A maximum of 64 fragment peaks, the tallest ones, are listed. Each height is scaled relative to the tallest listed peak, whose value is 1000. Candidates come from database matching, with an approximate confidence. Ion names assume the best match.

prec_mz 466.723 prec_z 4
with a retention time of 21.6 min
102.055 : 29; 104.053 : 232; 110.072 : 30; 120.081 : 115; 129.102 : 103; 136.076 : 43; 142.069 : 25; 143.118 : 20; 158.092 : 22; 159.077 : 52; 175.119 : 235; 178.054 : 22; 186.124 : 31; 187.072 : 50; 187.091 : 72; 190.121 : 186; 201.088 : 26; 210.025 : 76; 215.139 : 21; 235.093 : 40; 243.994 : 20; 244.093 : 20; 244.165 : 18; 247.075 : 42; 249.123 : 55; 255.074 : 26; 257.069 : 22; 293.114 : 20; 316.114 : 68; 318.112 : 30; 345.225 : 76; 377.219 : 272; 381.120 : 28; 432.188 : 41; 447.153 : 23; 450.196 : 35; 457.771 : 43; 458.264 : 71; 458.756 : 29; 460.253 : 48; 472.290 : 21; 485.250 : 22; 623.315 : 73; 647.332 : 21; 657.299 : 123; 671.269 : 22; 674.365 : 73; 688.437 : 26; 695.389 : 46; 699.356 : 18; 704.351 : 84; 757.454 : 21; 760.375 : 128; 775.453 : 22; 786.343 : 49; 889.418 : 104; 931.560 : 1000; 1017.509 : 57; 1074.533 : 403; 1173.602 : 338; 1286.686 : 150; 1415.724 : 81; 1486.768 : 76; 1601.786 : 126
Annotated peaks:
175.119  y1 +R
345.225  y3 +VA
460.253  y4 +D
623.315  y5 +Y
760.375  y6 +H
889.418  y7 +E
1017.509  y8 +K
1074.533  y9 +G
1173.602  y10 +V
1286.686  y11 +I
1415.724  y12 +E
1486.768  y13 +A
1601.786  y14 +D
158.092  y1-NH3
699.356  y12-H2O^2+
235.093  a2
159.077  internal-DA-CO
186.124  internal-GK
187.072  internal-DA
201.088  internal-AE
247.075  internal-MD
316.114  internal-DAE
318.112  internal-MDA
447.153  internal-MDAE
102.055  imm(E)
104.053  imm(M)
110.072  imm(H)
136.076  imm(Y)
Sequence: MMDAEIVGKEHYDVAR (prob. 99%)
Modified residues: none | Theoretical neutral mass: 1862.8655 Da | Matched intensity: 48% | Protein match: ATP synthase subunit beta (ACA1_367940, L8GXZ0) | Species: Acanthamoeba castellanii | Measured neutral mass: 1862.863 Da | Order taken from the database: V14-A15

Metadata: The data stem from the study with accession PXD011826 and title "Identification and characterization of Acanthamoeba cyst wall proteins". Sample source (organism): Acanthamoeba castellanii str. Neff. Sample details: strain: Neff; material: purified mature cyst walls. Proteolysis: trypsin.